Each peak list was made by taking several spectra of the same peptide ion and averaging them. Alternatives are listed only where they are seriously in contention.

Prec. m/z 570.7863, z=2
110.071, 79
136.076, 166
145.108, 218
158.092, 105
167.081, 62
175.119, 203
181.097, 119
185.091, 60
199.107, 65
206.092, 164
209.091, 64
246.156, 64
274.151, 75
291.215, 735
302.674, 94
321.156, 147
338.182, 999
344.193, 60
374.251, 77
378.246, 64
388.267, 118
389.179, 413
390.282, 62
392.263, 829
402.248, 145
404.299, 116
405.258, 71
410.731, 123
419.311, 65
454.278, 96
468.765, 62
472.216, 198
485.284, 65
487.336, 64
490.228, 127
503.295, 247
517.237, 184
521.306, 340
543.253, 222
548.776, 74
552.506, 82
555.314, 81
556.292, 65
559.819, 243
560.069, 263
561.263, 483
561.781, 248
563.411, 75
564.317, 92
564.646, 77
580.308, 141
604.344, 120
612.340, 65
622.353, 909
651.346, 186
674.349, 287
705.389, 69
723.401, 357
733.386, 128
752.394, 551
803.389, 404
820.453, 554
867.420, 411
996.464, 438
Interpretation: [iTRAQ4plex]-EDTAIEYR
Match confidence: 99%
Intensity explained: 42%
Cleavages seen: 7 of 7
Peak annotations:
136.076,imm. Y
145.108,cleaved tag
158.092,y1-NH3
175.119,y1
246.156,a1
274.151,b1
321.156,y2-NH3
338.182,y2
389.179,b2
472.216,b3-H2O
490.228,b3
543.253,b4-H2O
561.263,b4
561.781,p-H2O++
580.308,y4
651.346,y5
674.349,b5
752.394,y6
803.389,b6
867.420,y7

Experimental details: The sample is from Plasmodium falciparum. Acquired with HCD fragmentation.